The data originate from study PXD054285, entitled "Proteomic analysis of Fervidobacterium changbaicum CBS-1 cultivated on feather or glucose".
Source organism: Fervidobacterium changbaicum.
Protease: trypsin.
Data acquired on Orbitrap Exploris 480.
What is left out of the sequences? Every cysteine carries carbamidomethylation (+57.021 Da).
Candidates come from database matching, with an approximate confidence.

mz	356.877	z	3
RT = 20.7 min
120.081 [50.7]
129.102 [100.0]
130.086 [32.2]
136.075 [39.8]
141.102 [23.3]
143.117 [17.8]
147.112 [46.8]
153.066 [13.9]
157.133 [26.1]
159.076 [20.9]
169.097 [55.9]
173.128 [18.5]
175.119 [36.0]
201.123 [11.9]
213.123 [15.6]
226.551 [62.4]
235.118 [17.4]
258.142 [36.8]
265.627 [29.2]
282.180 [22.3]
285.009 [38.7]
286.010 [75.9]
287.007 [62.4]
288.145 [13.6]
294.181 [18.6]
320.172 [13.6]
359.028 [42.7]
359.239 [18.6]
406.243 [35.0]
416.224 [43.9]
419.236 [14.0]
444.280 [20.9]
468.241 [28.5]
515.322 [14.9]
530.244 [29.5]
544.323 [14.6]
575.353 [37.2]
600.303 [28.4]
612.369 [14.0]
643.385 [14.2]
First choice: SGIPAVKPGSR
Estimated probability: 90%
Modified residues: none
Chemical formula: C46H81N15O14
Intensity explained: 14%
Bonds covered: 5 of 10
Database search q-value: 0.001
Protein match: Orotate phosphoribosyltransferase (pyrE, A0ABX5QQT8)
Neutral mass: 1067.609 Da
Order not fixed by the main ion series: S1-I3, P4-A5, P8-S10
Explained peaks: 175.12 = y1, 258.14 = b3, 406.24 = y8++, 416.22 = y4, 544.32 = y5, 643.39 = y6